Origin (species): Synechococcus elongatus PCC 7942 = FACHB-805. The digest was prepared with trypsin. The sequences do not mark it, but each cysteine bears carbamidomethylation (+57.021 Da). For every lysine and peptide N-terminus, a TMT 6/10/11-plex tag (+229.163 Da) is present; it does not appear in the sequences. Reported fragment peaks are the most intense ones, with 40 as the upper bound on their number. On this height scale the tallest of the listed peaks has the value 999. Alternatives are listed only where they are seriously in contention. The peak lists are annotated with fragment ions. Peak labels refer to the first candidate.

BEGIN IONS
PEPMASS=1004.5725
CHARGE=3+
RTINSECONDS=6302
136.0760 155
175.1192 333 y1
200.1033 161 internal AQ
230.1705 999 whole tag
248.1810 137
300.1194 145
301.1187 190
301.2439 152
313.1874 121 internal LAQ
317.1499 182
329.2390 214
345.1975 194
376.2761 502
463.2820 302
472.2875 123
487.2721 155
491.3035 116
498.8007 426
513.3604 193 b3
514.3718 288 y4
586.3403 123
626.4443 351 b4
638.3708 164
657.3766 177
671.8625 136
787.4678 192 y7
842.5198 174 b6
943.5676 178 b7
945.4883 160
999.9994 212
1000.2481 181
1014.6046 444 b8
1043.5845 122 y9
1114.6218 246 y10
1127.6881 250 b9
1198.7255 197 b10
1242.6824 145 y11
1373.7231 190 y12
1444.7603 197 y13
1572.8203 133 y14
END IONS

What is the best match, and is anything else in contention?
  GILISETALAQLQAMQAQQGTDLLLR (good)

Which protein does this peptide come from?
HesB/YadR/YfhF (Synpcc7942_0909, Q31PT0), residues 11 to 36.